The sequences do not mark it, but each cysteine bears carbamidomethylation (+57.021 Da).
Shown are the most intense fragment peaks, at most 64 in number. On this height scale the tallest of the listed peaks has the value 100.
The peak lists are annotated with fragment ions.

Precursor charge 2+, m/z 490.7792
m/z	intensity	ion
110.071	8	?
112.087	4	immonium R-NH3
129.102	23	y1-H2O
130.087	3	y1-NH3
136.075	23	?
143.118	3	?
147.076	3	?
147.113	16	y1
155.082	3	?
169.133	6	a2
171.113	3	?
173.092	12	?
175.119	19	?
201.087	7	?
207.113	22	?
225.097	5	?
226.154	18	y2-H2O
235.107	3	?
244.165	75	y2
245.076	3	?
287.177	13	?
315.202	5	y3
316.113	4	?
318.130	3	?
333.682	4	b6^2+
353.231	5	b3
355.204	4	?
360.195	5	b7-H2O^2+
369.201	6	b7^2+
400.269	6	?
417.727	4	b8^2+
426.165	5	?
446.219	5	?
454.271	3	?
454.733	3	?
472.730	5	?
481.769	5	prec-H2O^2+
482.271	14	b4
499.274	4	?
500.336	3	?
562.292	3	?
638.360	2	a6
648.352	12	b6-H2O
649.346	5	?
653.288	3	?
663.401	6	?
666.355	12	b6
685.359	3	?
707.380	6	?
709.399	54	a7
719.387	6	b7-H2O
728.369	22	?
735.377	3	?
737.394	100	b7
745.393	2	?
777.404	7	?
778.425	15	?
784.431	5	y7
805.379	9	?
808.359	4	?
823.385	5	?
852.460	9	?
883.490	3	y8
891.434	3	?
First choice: PVREPSAPK, probability 99%
Mods: none
Chemical formula: C43H73N13O13
Monoisotopic mass: 979.5451 Da
Error: -1.3 ppm
Share of listed intensity explained: 58%
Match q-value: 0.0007
Source protein: Neural cell adhesion molecule 1 (Ncam1, P13595)
Measured neutral mass: 979.544 Da
Order not shown by the fragments: P5-S6

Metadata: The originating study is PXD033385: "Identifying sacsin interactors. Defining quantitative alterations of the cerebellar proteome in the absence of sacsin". The study's record names Homo sapiens and Mus musculus. Sample conditions: strain: C57BL/6; material: cerebellum; genotype: Sacs knockout; extract: whole tissue lysate (8 M urea); method: Orbitrap Exploris 480. The protease here was trypsin. Fragmentation used: HCD.